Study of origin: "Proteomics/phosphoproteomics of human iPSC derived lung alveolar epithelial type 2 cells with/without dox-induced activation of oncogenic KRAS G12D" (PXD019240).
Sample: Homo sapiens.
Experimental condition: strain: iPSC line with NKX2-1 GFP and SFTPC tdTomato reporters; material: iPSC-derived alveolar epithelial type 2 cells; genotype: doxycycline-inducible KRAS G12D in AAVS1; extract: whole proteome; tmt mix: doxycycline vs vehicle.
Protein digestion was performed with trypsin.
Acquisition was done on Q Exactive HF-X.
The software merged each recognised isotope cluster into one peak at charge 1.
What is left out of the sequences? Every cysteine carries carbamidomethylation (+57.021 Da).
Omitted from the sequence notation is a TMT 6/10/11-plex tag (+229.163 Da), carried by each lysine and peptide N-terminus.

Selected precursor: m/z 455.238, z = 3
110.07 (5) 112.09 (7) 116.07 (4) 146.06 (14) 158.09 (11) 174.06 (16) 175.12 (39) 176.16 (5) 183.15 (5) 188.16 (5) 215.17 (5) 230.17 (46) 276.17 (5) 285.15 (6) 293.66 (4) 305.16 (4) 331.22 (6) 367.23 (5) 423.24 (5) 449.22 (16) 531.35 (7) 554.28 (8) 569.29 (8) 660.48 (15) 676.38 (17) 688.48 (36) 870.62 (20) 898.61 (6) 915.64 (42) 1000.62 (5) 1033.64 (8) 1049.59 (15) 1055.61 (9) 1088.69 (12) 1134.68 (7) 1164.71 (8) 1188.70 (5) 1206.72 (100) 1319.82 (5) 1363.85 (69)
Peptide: HSDQIMTFR
Match confidence: 90%
Explained intensity: 23%
Source protein: BRCA1-A complex subunit Abraxas 1 (ABRAXAS1, Q6UWZ7)
Stretches of unproven order: S2-D3, Q4-I5, T7-F8
Fragment matches:
Imm-H 110.07
Imm-R-17 112.09
y1-17 158.09
y1 175.12
intact tag 230.17
b3^2+ 285.15
y2-17 305.16
b1 367.23
y3 423.24
y4 554.28
b3 569.29